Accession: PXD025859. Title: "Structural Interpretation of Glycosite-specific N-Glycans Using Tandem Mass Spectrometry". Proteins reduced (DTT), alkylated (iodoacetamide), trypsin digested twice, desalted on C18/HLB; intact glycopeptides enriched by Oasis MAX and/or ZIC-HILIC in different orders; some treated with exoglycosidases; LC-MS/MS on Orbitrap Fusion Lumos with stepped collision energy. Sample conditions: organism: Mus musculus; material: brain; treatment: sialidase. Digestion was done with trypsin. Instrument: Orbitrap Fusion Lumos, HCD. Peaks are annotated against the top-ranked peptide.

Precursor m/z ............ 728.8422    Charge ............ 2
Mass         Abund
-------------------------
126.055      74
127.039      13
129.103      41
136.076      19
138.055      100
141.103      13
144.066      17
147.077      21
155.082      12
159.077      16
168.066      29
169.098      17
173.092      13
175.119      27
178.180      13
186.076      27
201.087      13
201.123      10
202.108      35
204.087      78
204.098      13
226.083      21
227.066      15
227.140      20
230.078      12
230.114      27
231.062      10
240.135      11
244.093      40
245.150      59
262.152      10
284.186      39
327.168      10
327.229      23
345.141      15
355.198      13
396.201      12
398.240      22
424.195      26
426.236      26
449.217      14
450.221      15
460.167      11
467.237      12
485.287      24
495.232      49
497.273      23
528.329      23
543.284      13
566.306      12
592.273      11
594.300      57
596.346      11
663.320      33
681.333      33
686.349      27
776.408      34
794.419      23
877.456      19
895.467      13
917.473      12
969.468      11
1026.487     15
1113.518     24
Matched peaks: y(2) at 147.08; b(2) at 159.08; y(3) at 204.10; int DGG at 230.08; b(3) at 230.11; int TQD at 345.14; a(5) at 396.20; b(5) at 424.20; int TQDD at 460.17; a(6) at 467.24; b(6) at 495.23; a(7) at 566.31; b(7) at 594.30; b(8)-H2O at 663.32; b(8) at 681.33; b(9)-H2O at 776.41; b(9) at 794.42; b(10)-H2O at 877.46; b(10) at 895.47
Best match: ASAGHAVSITQDDGGA
Estimated probability: 99%
Not ruled out: none close
PTMs: none | Formula: C58H93N19O25 | Theoretical neutral mass: 1455.6590 Da | Mass error: +7.4 ppm | Cleavages seen: 10 of 15 | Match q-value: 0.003 | Source protein: Src substrate cortactin (Cttn, Q60598) | Position in protein: 4-19